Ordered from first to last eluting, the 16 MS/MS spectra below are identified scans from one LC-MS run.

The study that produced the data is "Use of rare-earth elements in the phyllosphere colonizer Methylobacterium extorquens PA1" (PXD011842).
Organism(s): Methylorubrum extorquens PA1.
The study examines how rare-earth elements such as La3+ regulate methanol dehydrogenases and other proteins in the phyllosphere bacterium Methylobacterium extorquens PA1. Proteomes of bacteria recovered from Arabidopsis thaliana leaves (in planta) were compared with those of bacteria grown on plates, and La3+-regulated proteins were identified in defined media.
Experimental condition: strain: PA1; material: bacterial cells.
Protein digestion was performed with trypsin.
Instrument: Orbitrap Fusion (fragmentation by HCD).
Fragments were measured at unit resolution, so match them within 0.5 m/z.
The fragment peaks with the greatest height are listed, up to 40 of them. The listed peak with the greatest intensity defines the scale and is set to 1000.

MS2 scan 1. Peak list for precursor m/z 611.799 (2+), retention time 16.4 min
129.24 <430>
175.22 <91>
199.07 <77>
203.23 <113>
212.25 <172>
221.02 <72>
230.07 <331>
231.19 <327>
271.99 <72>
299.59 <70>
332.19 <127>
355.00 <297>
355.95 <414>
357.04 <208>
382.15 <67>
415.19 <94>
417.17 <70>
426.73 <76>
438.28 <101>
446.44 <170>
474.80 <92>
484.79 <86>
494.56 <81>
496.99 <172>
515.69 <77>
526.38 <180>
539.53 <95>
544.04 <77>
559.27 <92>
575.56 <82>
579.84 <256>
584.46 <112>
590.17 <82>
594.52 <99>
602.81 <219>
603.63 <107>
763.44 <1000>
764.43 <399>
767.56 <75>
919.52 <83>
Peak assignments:
m/z 175.22: y1
m/z 763.44: y6
m/z 382.15: y6++
m/z 446.44: y7++
m/z 496.99: y8++
m/z 332.19: b3
m/z 203.23: a2
m/z 602.81: prec-H2O++
m/z 764.43: y6 iso1
Candidates:
1. TETKPFC[Carbamidomethyl]SPR [99%]
Explained intensity: 34%
Cleavages seen: 4 of 9
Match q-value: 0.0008
Source protein: DNA gyrase inhibitor YacG (yacG, A9W613)
Position in protein: 26-35
Species: Methylorubrum extorquens
Precursor neutral mass: 1221.583 Da

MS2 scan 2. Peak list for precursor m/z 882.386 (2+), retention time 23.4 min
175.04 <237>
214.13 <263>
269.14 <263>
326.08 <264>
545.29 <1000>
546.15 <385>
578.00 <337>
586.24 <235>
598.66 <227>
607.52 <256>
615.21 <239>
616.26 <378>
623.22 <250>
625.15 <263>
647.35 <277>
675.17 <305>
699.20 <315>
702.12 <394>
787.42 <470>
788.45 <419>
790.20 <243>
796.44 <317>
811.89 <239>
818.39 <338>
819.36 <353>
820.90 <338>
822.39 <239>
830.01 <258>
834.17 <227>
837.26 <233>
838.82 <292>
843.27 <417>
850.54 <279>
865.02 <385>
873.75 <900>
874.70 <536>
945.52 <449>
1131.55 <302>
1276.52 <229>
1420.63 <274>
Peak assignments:
m/z 175.04: y1
m/z 545.29: y5
m/z 616.26: y6
m/z 787.42: y8
m/z 945.52: y10
m/z 1131.55: y12
m/z 214.13: b3
m/z 819.36: b10
m/z 615.21: b8-H2O
m/z 873.75: prec-H2O++
m/z 546.15: y5 iso1
Candidates:
1. GVGMGSGSGEGTGNAPSGER [90%]
Explained intensity: 37%
Cleavages seen: 7 of 19
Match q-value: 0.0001
Precursor neutral mass: 1762.757 Da

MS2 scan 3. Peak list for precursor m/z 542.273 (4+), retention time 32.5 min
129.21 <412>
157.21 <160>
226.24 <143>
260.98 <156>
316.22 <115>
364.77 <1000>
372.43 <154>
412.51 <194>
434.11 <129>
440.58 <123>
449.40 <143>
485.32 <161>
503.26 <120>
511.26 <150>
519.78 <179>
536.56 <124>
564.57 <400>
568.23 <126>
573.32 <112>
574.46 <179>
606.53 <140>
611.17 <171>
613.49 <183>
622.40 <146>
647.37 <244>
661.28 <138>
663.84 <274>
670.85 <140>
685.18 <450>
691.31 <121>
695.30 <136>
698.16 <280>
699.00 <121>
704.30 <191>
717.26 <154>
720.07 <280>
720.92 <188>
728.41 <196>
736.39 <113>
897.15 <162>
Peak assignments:
m/z 316.22: y5++
m/z 728.41: y6
m/z 364.77: y6++
m/z 129.21: b2
m/z 685.18: b8
m/z 720.07: b16++
m/z 157.21: y1-H2O
m/z 226.24: b3-H2O
Candidates:
1. GADVGGDLVGKVEAGIPEDDPR [90%]
Explained intensity: 34%
Cleavages seen: 4 of 21
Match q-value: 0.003
Source protein: K(+)-insensitive pyrophosphate-energized proton pump (hppA, A0AAX3WB04)
Position in protein: 187-208
Species: Methylorubrum extorquens
Precursor neutral mass: 2165.063 Da

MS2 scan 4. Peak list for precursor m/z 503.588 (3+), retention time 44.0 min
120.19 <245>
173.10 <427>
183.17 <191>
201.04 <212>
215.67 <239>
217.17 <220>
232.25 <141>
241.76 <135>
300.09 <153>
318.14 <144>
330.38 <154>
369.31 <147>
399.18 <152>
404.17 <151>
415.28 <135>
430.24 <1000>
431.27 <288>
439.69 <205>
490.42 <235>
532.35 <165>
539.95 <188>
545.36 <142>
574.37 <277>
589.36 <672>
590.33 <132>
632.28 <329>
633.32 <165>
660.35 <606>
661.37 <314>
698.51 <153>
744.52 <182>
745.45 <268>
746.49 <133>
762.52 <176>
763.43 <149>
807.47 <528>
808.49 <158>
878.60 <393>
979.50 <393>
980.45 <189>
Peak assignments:
m/z 232.25: y2
m/z 369.31: y3
m/z 532.35: y4
m/z 589.36: y5
m/z 660.35: y6
m/z 807.47: y7
m/z 404.17: y7++
m/z 878.60: y8
m/z 439.69: y8++
m/z 979.50: y9
m/z 490.42: y9++
m/z 539.95: y10++
m/z 698.51: y13++
m/z 201.04: b2
m/z 183.17: b2-H2O
m/z 173.10: a2
m/z 120.19: imm(F)
m/z 661.37: y6 iso1
m/z 808.49: y7 iso1
m/z 980.45: y9 iso1
Candidates:
1. LSETVTAFAGYHGR [99%]
Explained intensity: 56%
Cleavages seen: 11 of 13
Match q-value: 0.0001
Precursor neutral mass: 1507.742 Da

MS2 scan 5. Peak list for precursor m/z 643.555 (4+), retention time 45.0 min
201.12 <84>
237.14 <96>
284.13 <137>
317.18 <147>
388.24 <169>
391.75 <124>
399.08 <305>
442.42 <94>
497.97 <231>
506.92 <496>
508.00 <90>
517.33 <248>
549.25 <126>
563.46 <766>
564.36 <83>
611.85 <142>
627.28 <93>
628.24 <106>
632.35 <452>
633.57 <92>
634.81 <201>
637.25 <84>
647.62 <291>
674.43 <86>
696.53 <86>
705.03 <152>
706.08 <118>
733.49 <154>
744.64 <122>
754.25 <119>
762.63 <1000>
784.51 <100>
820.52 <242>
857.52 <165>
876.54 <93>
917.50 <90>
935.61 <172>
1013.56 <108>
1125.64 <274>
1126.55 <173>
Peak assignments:
m/z 317.18: y3
m/z 388.24: y4
m/z 517.33: y5
m/z 632.35: y6
m/z 733.49: y7
m/z 820.52: y8
m/z 935.61: y9
m/z 391.75: b6++
m/z 442.42: b7++
m/z 506.92: b8++
m/z 1125.64: b9
m/z 563.46: b9++
m/z 611.85: b10++
m/z 705.03: b12++
m/z 762.63: b13++
m/z 876.54: b15++
m/z 917.50: y9-H2O
m/z 647.62: b11++ or b17+++
m/z 1126.55: b9 iso1
Candidates:
1. RVPEHYTELPADDLDSTDEAAAR [99%]
Explained intensity: 67%
Cleavages seen: 14 of 22
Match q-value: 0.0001
Precursor neutral mass: 2570.191 Da

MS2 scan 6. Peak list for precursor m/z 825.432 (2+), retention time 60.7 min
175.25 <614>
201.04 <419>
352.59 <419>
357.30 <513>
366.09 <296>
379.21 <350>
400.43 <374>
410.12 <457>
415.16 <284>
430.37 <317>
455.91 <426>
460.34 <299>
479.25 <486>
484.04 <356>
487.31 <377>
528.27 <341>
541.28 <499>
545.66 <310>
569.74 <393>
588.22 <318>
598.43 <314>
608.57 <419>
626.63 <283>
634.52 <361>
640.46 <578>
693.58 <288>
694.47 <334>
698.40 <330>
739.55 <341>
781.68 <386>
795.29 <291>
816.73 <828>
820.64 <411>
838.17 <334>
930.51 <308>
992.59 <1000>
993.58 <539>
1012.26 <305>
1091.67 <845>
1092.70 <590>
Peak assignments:
m/z 175.25: y1
m/z 634.52: y5
m/z 992.59: y9
m/z 1091.67: y10
m/z 541.28: b6-H2O
m/z 640.46: b7-H2O
m/z 816.73: prec-H2O++
m/z 993.58: y9 iso1
m/z 1092.70: y10 iso1
Candidates:
1. ETGGTLVSSALAEMKR [90%]
Explained intensity: 35%
Cleavages seen: 4 of 15
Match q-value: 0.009
Precursor neutral mass: 1648.849 Da

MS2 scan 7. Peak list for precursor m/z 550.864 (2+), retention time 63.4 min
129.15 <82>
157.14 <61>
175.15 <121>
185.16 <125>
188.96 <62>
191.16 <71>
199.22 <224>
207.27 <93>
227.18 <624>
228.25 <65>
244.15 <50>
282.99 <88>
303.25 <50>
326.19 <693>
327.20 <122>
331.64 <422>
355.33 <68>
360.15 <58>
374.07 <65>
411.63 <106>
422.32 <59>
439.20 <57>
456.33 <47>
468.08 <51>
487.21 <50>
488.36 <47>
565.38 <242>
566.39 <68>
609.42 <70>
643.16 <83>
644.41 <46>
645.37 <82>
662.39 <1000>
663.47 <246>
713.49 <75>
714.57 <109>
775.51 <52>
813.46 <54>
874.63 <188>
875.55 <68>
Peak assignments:
m/z 175.15: y1
m/z 565.38: y5
m/z 662.39: y6
m/z 331.64: y6++
m/z 775.51: y7
m/z 874.63: y8
m/z 227.18: b2
m/z 326.19: b3
m/z 439.20: b4
m/z 157.14: y1-H2O
m/z 644.41: y6-H2O
m/z 645.37: y6-NH3
m/z 422.32: b4-NH3
m/z 713.49: b7-NH3
m/z 199.22: a2
m/z 566.39: y5 iso1
m/z 663.47: y6 iso1
m/z 875.55: y8 iso1
Candidates:
1. IIVIPPPPVR [99%]
Explained intensity: 73%
Cleavages seen: 5 of 9
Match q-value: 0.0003
Precursor neutral mass: 1099.713 Da

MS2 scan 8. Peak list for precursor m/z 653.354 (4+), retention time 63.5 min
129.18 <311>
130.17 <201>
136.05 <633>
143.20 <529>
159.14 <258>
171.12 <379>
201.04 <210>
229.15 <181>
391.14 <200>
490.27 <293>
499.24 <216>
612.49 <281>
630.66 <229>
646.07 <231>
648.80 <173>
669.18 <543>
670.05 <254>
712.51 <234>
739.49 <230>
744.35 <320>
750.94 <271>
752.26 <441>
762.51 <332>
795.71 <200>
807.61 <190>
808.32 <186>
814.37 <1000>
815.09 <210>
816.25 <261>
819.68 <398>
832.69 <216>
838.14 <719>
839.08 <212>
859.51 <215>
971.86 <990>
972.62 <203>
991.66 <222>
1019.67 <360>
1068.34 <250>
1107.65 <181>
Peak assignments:
m/z 391.14: y3
m/z 490.27: y4
m/z 630.66: y11++
m/z 752.26: y13++
m/z 816.25: y14++
m/z 971.86: y17++
m/z 814.37: y22+++
m/z 171.12: b2
m/z 669.18: b7
m/z 612.49: b12++
m/z 143.20: a2
m/z 159.14: imm(W)
m/z 670.05: b7 iso1
Candidates:
1. VAAGEKLPLTQDQVKLDGWAVESR [90%]
Explained intensity: 44%
Cleavages seen: 8 of 23
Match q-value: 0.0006
Source protein: propionyl-CoA carboxylase (KEC54_16665, A0AAX3W9I0)
Position in protein: 315-338
Species: Methylorubrum extorquens
Precursor neutral mass: 2609.387 Da

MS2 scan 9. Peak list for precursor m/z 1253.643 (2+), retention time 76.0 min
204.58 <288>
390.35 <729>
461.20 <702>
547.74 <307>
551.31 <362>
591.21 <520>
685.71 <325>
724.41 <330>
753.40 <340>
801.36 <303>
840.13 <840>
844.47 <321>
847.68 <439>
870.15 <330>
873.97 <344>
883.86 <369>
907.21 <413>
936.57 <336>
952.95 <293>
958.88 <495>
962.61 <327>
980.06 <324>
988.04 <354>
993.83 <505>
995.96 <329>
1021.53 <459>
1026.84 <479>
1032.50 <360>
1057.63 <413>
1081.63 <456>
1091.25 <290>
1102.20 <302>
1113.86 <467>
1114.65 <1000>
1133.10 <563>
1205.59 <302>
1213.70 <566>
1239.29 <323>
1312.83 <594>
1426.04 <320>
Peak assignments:
m/z 390.35: y4
m/z 461.20: y5
m/z 1057.63: y11
m/z 1114.65: y12
m/z 1213.70: y13
m/z 1312.83: y14
m/z 1426.04: y15
m/z 1026.84: y21++
m/z 753.40: b8
m/z 1081.63: b11
Candidates:
1. AGNPDVQANVDIVVGPGTEVIAGEGK [90%]
Explained intensity: 33%
Cleavages seen: 9 of 25
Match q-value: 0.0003
Source protein: Urease subunit alpha (ureC, A0AAX3W9K3)
Position in protein: 106-131
Species: Methylorubrum extorquens
Precursor neutral mass: 2505.271 Da

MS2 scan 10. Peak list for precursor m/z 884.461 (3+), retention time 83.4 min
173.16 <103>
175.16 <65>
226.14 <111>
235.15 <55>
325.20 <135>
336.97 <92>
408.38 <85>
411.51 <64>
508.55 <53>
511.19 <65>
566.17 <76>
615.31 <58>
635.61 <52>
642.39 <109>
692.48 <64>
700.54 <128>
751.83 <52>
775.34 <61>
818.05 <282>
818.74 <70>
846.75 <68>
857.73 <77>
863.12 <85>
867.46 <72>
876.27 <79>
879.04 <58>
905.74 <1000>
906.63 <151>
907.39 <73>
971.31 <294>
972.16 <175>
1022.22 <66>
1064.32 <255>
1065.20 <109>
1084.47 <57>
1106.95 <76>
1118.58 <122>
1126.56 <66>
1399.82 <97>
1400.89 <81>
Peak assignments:
m/z 175.16: y1
m/z 511.19: y8++
m/z 1118.58: y9
m/z 1399.82: y12
m/z 700.54: y12++
m/z 905.74: y18++
m/z 971.31: y19++
m/z 1064.32: y20++
m/z 818.05: y24+++
m/z 408.38: b5-H2O
m/z 173.16: a2
m/z 1400.89: y12 iso1
Candidates:
1. SLPGAVWMPGAGGAPLAPEKEEAFLR [90%]
Explained intensity: 53%
Cleavages seen: 8 of 25
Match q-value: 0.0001
Precursor neutral mass: 2650.361 Da

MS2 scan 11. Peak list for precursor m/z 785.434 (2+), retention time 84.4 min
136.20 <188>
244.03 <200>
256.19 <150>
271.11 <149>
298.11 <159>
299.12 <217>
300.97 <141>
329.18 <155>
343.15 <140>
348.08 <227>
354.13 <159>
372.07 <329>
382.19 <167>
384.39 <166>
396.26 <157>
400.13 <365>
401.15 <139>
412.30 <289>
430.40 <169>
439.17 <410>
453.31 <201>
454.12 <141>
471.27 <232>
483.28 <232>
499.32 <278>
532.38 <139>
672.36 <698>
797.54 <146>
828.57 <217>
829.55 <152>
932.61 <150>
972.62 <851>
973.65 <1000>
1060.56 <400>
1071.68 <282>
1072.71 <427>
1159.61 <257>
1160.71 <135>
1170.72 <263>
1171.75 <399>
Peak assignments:
m/z 430.40: y4
m/z 828.57: y8
m/z 972.62: y10
m/z 1071.68: y11
m/z 1170.72: y12
m/z 244.03: b3
m/z 400.13: b5
m/z 499.32: b6
m/z 412.30: y4-H2O
m/z 382.19: b5-H2O
m/z 471.27: a6
m/z 401.15: b5 iso1
Candidates:
1. GADGVVVGSALVDALAR [90%]
Explained intensity: 32%
Cleavages seen: 6 of 16
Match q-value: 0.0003
Source protein: Tryptophan synthase alpha chain (trpA, A9VWE9)
Position in protein: 227-243
Species: Methylorubrum extorquens
Precursor neutral mass: 1568.853 Da

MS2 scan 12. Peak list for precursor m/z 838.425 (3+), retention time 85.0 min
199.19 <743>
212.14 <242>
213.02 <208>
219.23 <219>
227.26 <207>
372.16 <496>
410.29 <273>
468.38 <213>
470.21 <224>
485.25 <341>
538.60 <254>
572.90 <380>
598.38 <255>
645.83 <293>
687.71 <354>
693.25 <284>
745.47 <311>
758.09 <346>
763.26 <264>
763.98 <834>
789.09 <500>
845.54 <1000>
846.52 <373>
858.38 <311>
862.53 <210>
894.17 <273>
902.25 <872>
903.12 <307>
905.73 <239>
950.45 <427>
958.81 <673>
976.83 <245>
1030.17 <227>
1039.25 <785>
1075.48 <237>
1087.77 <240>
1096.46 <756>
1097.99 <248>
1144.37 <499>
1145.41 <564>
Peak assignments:
m/z 687.71: y12++
m/z 745.47: y13++
m/z 789.09: y14++
m/z 845.54: y15++
m/z 902.25: y16++
m/z 958.81: y17++
m/z 1144.37: y20++
m/z 763.26: y20+++
m/z 227.26: b2
m/z 598.38: b5
m/z 905.73: b16++
m/z 199.19: a2
m/z 410.29: a4
Candidates:
1. LLPNC[Carbamidomethyl]LILSDAFNHNSMIEGVR [90%]
Explained intensity: 39%
Cleavages seen: 8 of 21
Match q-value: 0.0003
Precursor neutral mass: 2512.253 Da

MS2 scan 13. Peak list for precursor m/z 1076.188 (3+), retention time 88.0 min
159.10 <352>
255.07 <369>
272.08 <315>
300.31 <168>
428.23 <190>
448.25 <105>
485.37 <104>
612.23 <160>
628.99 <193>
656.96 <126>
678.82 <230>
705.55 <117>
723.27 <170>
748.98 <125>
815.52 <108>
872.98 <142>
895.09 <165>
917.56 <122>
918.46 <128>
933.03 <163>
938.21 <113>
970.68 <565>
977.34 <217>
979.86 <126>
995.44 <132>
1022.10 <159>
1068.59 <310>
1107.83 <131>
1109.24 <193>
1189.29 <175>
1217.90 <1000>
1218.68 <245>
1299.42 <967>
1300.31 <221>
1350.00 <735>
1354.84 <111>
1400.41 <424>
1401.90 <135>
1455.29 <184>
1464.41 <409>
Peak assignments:
m/z 1354.84: y12
m/z 895.09: y16++
m/z 995.44: y18++
m/z 1109.24: y20++
m/z 1189.29: y21++
m/z 1217.90: y22++
m/z 1299.42: y23++
m/z 1350.00: y24++
m/z 1400.41: y25++
m/z 1464.41: y26++
m/z 300.31: b2
m/z 428.23: b3
m/z 1022.10: b18++
m/z 1455.29: y26-H2O++
m/z 970.68: y26-H2O+++
m/z 612.23: b5-H2O
m/z 272.08: a2
m/z 159.10: imm(W)
Candidates:
1. WLQTTYGC[Carbamidomethyl]EVVTFTADLGQGEELEPARR [90%]
Explained intensity: 63%
Cleavages seen: 11 of 27
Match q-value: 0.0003
Source protein: Argininosuccinate synthase (argG, A0A1S1P3R3)
Position in protein: 29-56
Species: Methylorubrum extorquens
Precursor neutral mass: 3225.542 Da

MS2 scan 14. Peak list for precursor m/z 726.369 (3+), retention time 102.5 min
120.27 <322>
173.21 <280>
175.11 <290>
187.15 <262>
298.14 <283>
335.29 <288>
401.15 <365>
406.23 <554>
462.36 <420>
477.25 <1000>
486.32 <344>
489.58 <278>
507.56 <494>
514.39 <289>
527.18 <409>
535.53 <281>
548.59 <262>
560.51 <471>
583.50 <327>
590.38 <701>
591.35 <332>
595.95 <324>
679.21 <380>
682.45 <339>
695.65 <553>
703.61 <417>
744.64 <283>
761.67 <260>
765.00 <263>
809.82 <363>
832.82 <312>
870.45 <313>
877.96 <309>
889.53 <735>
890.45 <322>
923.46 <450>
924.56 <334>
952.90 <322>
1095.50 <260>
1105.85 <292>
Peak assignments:
m/z 175.11: y1
m/z 335.29: y2
m/z 406.23: y3
m/z 477.25: y4
m/z 590.38: y5
m/z 703.61: y6
m/z 889.53: y8
m/z 832.82: y16++
m/z 401.15: b4
m/z 514.39: b5
m/z 173.21: a2
m/z 120.27: imm(F)
m/z 591.35: y5 iso1
m/z 890.45: y8 iso1
Candidates:
1. TVEALFSGPAESVDALLAAC[Carbamidomethyl]R [99%]
Explained intensity: 41%
Cleavages seen: 9 of 20
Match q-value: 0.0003
Source protein: acylphosphatase (acyP, A0A2N9APY7)
Position in protein: 45-65
Species: Methylorubrum extorquens
Precursor neutral mass: 2176.085 Da

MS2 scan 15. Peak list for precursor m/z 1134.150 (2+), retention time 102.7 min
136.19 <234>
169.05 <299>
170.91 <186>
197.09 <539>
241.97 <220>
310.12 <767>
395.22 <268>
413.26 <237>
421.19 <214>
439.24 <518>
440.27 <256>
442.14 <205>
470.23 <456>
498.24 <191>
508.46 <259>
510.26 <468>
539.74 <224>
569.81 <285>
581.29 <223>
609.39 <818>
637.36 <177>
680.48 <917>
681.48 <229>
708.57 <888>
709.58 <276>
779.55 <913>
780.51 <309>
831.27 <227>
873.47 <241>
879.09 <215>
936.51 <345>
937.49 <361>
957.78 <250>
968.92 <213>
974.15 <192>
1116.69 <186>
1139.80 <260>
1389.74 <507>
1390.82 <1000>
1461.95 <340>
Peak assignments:
m/z 310.12: y2
m/z 936.51: y8
m/z 1389.74: y13
m/z 937.49: y18++
m/z 395.22: b4
m/z 508.46: b5
m/z 637.36: b6
m/z 708.57: b7
m/z 680.48: a7
m/z 779.55: a8
m/z 609.39: a6 or y11-H2O++
m/z 136.19: imm(Y)
m/z 709.58: b7 iso1
Candidates:
1. VVPVIEAVAPGLSVPISIDTYK [90%]
Explained intensity: 45%
Cleavages seen: 7 of 21
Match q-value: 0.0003
Precursor neutral mass: 2266.285 Da

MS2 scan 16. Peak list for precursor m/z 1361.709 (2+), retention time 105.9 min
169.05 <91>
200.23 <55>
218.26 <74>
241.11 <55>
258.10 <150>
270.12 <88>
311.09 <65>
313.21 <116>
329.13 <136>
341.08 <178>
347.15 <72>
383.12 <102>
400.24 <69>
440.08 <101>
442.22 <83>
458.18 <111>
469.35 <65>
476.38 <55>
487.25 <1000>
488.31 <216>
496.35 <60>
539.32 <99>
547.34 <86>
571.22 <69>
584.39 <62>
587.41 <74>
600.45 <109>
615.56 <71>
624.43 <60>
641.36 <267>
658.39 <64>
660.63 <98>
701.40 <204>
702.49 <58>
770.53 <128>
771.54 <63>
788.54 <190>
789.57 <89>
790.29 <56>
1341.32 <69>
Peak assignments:
m/z 218.26: y2
m/z 487.25: y5
m/z 600.45: y6
m/z 701.40: y7
m/z 313.21: b3
m/z 442.22: b4
m/z 584.39: b6
m/z 641.36: b7
m/z 788.54: b8
m/z 200.23: y2-H2O
m/z 469.35: y5-H2O
m/z 496.35: b5-NH3
m/z 624.43: b7-NH3
m/z 770.53: b8-H2O
m/z 488.31: y5 iso1
m/z 702.49: y7 iso1
m/z 771.54: b8-H2O iso1
m/z 789.57: b8 iso1
Candidates:
1. AIQEAAGFPVPVEVAWDQITLPGDAK [90%]
Explained intensity: 60%
Cleavages seen: 9 of 25
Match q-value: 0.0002
Source protein: Uncharacterized protein (TK0001_4725, A0A2N9AVP1)
Position in protein: 48-73
Species: Methylorubrum extorquens
Precursor neutral mass: 2721.403 Da